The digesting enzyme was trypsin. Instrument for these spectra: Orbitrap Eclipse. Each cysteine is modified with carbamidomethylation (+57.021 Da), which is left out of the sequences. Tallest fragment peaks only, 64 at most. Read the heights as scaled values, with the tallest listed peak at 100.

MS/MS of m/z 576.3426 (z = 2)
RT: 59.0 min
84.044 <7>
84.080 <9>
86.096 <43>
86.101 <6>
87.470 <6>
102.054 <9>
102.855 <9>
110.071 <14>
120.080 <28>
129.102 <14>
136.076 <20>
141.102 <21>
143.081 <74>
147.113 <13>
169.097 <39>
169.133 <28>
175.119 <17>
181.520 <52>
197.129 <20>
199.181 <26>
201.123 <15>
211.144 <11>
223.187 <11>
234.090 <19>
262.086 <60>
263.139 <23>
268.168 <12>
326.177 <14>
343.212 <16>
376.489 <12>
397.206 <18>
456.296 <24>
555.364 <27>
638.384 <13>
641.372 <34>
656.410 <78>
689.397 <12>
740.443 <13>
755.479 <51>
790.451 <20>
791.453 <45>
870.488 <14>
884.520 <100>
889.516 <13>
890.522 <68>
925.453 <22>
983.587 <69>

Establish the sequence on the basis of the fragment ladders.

The precursor ion at m/z 576.3426 carries charge 2+, so its neutral mass is 1150.671 Da.

The y-ion series, read from the C-terminus, with a start of 19.018 (water plus a proton):
y1 175.119: +156.101 = R
y3 343.212: +168.093 = possibly A + P (order not shown)
y4 456.296: +113.084 = L/I
y5 555.364: +99.068 = V
y6 656.410: +101.046 = T
y7 755.479: +99.069 = V
y8 884.520: +129.041 = E
y9 983.587: +99.067 = V
Between the last y ion and the whole peptide (MH+): 168.09 = possibly A + P (order not shown)

Series: b; read from: N-terminus; start: a proton (1.007):
b2 169.097: +168.090 = possibly A + P (order not shown)
b3 268.168: +99.071 = V
b4 397.206: +129.038 = E

Reading, N- to C-terminus: <168.090>VEVTVL<168.093>R (unresolved stretches are given as masses). Leu and Ile weigh the same, so both are written L.

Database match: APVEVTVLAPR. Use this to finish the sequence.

AP accounts for the 168.090 gap (calc. 168.090).
AP accounts for the 168.093 gap (calc. 168.090).
Whole peptide: calculated 1150.671 Da, measured 1150.671.

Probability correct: 0.99
What each peak is: E-H2O immonium at 84.044, L/I immonium at 86.096, E immonium at 102.054, a_2 at 141.102, b_2 at 169.097, PV-CO internal at 169.133, y_1 at 175.119, PV internal at 197.129, VT internal at 201.123, b_3 at 268.168, y_3-NH3 at 326.177, y_3 at 343.212, b_4 at 397.206, y_4 at 456.296, y_5 at 555.364, y_6 at 656.410, y_7 at 755.479, b_8-H2O at 791.453, y_8 at 884.520, y_9 at 983.587